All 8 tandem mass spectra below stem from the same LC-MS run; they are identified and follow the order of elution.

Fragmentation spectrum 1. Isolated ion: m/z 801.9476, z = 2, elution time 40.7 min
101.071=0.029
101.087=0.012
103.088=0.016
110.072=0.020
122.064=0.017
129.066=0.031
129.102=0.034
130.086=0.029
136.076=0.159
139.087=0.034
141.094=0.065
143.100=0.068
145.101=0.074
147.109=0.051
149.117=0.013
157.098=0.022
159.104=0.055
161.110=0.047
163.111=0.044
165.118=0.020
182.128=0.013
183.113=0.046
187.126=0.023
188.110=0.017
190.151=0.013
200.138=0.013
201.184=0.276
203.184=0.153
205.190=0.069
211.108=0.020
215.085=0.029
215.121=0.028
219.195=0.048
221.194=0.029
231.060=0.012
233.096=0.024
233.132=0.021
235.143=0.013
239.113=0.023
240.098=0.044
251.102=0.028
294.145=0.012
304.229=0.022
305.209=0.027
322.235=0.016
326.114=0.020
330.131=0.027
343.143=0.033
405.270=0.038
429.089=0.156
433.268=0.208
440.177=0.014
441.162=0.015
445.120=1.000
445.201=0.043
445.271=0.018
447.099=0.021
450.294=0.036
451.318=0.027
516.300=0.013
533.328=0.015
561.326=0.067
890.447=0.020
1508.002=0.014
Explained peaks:
mz,ion
451.318,y1
433.268,b1
561.326,b2
890.447,b5
405.270,a1
533.328,a2
101.071,Q immonium
136.076,Y immonium
305.209,cleaved tag
Sequence: [iTRAQ8plex]-QQVDDYVK[iTRAQ8plex] (probable)
Formula: C57[13C]14H115N17[15N]2O22 | Calculated monoisotopic mass: 1601.8874 Da | Cleavages seen: 4 of 7

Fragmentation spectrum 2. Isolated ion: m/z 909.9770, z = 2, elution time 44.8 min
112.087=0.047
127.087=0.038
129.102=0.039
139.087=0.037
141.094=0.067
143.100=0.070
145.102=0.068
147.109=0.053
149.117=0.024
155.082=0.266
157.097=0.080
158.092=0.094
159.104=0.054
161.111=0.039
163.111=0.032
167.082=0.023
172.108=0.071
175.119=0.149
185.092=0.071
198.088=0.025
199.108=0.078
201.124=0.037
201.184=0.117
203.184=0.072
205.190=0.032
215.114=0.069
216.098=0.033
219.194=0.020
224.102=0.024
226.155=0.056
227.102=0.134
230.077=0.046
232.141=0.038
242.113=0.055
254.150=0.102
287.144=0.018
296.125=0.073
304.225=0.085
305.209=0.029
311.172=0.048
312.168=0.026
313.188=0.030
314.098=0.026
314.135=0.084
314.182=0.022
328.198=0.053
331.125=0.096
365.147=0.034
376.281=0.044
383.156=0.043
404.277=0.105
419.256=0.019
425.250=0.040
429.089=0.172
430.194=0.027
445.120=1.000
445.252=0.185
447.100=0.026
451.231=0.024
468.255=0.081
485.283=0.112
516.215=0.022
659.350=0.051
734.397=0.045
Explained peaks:
mz,ion
175.119,y1
232.141,y2
485.283,y5
659.350,y7
404.277,b1
734.397,b4
158.092,y1-17
215.114,y2-17
314.182,y3-17
468.255,y5-17
376.281,a1
112.087,R-17 immonium
305.209,cleaved tag
Sequence: [iTRAQ8plex]-VTNDISPESSPGVGR (probable)
Formula: C69[13C]7H127N22[15N]O28 | Calculated monoisotopic mass: 1817.9426 Da | Cleavages seen: 6 of 14 | Protein: Pericentriolar material 1 (Pcm1, A0A8I5ZUW5)

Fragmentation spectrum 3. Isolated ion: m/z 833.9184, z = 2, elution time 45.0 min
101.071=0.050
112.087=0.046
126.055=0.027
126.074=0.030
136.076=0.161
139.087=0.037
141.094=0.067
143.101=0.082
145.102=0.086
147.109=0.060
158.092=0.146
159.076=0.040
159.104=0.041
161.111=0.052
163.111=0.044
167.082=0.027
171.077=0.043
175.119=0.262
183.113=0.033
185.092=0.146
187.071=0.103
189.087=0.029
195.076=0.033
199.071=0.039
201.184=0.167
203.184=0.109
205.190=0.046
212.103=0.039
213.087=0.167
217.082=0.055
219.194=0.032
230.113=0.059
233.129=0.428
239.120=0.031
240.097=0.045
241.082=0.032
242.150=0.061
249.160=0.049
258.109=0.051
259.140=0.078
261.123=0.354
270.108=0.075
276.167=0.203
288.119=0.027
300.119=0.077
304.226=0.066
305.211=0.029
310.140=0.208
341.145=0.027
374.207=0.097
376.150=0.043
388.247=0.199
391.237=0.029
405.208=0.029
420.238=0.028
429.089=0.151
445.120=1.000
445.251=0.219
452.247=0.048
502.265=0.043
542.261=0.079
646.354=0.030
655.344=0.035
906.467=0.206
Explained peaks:
mz,ion
175.119,y1
276.167,y2
405.208,y3
906.467,y7
452.247,b1
646.354,b3
158.092,y1-17
259.140,y2-17
101.071,Q immonium
112.087,R-17 immonium
136.076,Y immonium
305.211,cleaved tag
Sequence: [iTRAQ8plex]-M[Oxidation]PPDPYLQETR (probable)
Formula: C66[13C]7H115N18[15N]O23S | Calculated monoisotopic mass: 1665.8339 Da | Cleavages seen: 6 of 10 | Protein: Proline-rich transmembrane protein 1 (Prrt1, Q6MG82)

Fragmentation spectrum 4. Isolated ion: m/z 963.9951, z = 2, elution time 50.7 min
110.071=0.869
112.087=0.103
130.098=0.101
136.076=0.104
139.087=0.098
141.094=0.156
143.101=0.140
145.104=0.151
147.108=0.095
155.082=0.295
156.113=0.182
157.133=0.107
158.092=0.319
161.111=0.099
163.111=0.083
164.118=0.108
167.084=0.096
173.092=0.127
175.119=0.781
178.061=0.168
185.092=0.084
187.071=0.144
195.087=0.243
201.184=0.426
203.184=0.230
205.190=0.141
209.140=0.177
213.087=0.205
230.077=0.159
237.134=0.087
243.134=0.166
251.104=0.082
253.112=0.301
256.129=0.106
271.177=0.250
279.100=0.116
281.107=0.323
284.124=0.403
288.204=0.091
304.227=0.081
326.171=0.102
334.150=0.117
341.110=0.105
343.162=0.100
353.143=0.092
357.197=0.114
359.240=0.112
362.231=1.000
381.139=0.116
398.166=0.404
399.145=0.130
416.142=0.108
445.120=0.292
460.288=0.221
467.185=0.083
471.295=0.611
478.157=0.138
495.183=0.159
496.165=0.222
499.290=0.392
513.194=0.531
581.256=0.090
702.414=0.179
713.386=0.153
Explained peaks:
mz,ion
175.119,y1
288.204,y2
359.240,y3
460.288,y4
702.414,y6
362.231,b1
499.290,b2
713.386,b4
158.092,y1-17
271.177,y2-17
471.295,a2
284.124,internal PGE
343.162,internal NDL
398.166,internal PGEN
399.145,internal DPGE
416.142,internal GEND
513.194,internal PGEND
110.071,H immonium
112.087,R-17 immonium
Sequence: [iTRAQ8plex]-GHVDPGENDLETALR (confident)
Formula: C74[13C]7H131N24[15N]O29 | Calculated monoisotopic mass: 1925.9750 Da | Cleavages seen: 8 of 14 | Protein: Bis(5'-nucleosyl)-tetraphosphatase [asymmetrical] (Nudt2, Q6PEC0)

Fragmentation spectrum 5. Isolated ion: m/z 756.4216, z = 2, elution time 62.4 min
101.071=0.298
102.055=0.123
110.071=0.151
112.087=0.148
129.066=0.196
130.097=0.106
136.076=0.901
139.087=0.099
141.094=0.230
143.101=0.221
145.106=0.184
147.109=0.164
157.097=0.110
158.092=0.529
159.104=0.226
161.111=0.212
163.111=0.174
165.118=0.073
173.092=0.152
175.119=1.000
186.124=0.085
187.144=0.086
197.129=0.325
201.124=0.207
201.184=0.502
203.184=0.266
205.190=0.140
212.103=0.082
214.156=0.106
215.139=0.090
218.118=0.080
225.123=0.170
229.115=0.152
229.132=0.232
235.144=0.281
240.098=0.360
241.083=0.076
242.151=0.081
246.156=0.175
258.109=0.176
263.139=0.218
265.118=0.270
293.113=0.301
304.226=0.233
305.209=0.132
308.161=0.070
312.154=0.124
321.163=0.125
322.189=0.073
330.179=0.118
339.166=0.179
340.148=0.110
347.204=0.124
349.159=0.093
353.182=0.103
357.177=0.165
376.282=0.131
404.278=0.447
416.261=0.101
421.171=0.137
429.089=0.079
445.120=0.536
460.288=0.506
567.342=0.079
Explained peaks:
mz,ion
175.119,y1
246.156,y2
347.204,y3
460.288,y4
404.278,b1
567.342,b2
158.092,y1-17
229.132,y2-17
330.179,y3-17
376.282,a1
357.177,internal QLD
421.171,internal YEQ
101.071,Q immonium
102.055,E immonium
112.087,R-17 immonium
136.076,Y immonium
305.209,cleaved tag
Sequence: [iTRAQ8plex]-VYEQLDLTAR (confident)
Formula: C60[13C]7H110N17[15N]O21 | Calculated monoisotopic mass: 1510.8298 Da | Cleavages seen: 6 of 9 | Protein: Similar to paraneoplastic antigen (Predicted) (Cdr2l, A6HKM0)

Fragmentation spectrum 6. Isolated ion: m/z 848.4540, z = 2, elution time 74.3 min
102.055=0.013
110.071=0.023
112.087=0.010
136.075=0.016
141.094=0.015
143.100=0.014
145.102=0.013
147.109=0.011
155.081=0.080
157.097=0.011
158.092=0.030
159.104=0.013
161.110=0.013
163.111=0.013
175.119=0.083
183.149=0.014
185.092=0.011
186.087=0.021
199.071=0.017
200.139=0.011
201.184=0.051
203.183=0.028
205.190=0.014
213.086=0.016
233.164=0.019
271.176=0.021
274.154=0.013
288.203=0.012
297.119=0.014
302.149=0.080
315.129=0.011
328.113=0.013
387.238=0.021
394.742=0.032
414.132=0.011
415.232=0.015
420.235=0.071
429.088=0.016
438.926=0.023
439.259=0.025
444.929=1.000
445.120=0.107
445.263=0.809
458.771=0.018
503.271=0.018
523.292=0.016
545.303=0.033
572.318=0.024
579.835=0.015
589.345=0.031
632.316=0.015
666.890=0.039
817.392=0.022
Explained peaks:
mz,ion
175.119,y1
288.203,y2
589.345,y5
420.235,b1
158.092,y1-17
271.176,y2-17
572.318,y5-17
503.271,b2-64
632.316,b3-64
817.392,b5-64
102.055,E immonium
112.087,R-17 immonium
Sequence: [iTRAQ8plex]-DM[Oxidation]EANLLPGFLR (probable)
Formula: C68[13C]7H122N19[15N]O22S | Calculated monoisotopic mass: 1694.8968 Da | Cleavages seen: 4 of 11 | Protein: Origin recognition complex subunit 5 (Orc5, A0A0G2K6D6)

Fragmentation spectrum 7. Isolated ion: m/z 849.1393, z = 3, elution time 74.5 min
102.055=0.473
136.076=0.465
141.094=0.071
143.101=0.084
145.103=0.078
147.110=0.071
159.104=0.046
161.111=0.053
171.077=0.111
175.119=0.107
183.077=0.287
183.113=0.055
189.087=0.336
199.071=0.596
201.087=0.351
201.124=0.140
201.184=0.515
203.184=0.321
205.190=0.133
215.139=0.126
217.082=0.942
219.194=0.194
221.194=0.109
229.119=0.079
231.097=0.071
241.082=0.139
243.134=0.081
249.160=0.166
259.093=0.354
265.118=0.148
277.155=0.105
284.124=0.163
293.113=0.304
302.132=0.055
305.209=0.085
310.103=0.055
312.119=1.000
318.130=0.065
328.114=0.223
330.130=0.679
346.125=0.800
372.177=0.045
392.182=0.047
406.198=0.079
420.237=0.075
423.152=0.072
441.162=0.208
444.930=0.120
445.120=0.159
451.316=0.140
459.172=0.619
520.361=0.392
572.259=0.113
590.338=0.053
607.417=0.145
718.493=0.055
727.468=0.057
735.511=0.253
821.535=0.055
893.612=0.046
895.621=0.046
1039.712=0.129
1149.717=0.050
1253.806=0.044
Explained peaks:
mz,ion
451.316,y1
607.417,y2
1039.712,y3
520.361,y3(2+)
1253.806,y5
727.468,y7(2+)
201.087,b2
330.130,b3
459.172,b4
572.259,b5
183.077,b2-18
312.119,b3-18
441.162,b4-18
302.132,a3
328.114,internal SEE-18
346.125,internal SEE
372.177,internal EEL
392.182,internal YEV
406.198,internal ELY
102.055,E immonium
136.076,Y immonium
305.209,cleaved tag
Sequence: [Acetyl]-ASEELYEVESIVDK[iTRAQ8plex]RK[iTRAQ8plex] (confident)
Formula: C98[13C]14H185N27[15N]2O37 | Calculated monoisotopic mass: 2544.3897 Da | Cleavages seen: 9 of 15 | Protein: Isoform 2 of Chromodomain Y-like protein (Cdyl, Q6AYK9-2)

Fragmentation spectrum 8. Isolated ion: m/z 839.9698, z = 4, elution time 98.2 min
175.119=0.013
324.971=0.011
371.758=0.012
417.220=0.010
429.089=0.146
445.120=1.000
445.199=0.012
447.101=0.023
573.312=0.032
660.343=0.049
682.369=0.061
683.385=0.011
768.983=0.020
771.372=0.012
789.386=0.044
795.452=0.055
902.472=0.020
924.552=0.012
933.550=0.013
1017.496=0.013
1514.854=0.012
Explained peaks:
mz,ion
175.119,y1
417.220,y3
573.312,y5
660.343,y6
789.386,y7
902.472,y8
1017.496,y9
682.369,b3
795.452,b4
768.983,b8(2+)
933.550,b11(2+)
771.372,y7-18
924.552,b11-18(2+)
445.199,internal DIES
Sequence: [iTRAQ8plex]-TFEIPVIK[iTRAQ8plex]IESFVVEDIESGVQNR (probable)
Formula: C138[13C]14H246N36[15N]2O46 | Calculated monoisotopic mass: 3355.8489 Da | Cleavages seen: 11 of 23 | Protein: RNA helicase (Rig1, A0A8I6GKW7)

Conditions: The sample originates from Rattus rattus. Proteins were subjected to digestion with trypsin. Measured on LTQ Orbitrap Velos (HCD).